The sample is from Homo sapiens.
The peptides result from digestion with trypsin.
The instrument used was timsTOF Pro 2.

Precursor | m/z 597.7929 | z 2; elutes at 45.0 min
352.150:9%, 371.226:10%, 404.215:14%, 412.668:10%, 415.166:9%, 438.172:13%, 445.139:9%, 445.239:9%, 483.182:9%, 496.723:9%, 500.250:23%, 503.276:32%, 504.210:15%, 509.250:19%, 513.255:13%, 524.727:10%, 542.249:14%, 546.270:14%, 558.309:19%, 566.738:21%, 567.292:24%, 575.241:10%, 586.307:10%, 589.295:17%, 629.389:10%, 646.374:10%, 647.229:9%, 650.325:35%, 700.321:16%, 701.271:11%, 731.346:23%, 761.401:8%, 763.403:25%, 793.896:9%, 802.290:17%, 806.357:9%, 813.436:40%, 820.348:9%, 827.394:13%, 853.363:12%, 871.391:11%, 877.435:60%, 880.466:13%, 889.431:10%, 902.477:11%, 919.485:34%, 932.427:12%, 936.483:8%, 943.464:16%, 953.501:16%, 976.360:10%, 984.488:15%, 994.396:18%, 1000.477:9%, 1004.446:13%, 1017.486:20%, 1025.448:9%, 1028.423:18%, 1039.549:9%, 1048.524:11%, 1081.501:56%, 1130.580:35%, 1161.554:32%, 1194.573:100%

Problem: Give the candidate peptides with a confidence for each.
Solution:
* LGM(ox)NLM(ox)NELK [high, 99%]

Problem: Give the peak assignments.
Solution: 371.226: y3-H2O, 415.166: b4-NH3, 503.276: y4, 504.210: int LM(ox)NE, 589.295: p-NH3 2+, 650.325: y5, 763.403: y6, 806.357: b7, 877.435: y7, 984.488: b9-CH4SO, 1081.501: y9